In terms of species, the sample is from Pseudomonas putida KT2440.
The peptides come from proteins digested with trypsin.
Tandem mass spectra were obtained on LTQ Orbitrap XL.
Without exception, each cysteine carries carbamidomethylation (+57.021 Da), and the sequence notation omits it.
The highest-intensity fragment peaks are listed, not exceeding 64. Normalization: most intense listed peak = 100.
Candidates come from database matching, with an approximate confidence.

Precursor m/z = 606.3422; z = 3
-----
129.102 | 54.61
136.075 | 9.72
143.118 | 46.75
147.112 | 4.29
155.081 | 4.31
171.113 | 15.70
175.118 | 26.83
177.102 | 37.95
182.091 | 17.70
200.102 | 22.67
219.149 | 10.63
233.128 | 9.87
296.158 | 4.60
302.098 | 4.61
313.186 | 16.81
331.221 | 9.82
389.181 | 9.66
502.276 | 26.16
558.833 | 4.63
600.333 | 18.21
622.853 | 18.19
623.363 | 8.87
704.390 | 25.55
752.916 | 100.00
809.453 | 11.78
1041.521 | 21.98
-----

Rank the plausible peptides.
QALPYQIVPTLFDRR [99%]

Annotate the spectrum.
752.916 -> y12^2+ | 175.118 -> y1 | 502.276 -> y12^3+ | 704.390 -> y11^2+ | 200.102 -> b2 | 600.333 -> parent-H2O^3+ | 622.853 -> y10^2+ | 182.091 -> b2-H2O | 313.186 -> b3 | 809.453 -> y13^2+ | 331.221 -> y2 | 136.075 -> immonium Y | 389.181 -> int. PYQ | 558.833 -> y9^2+ | 296.158 -> b3-NH3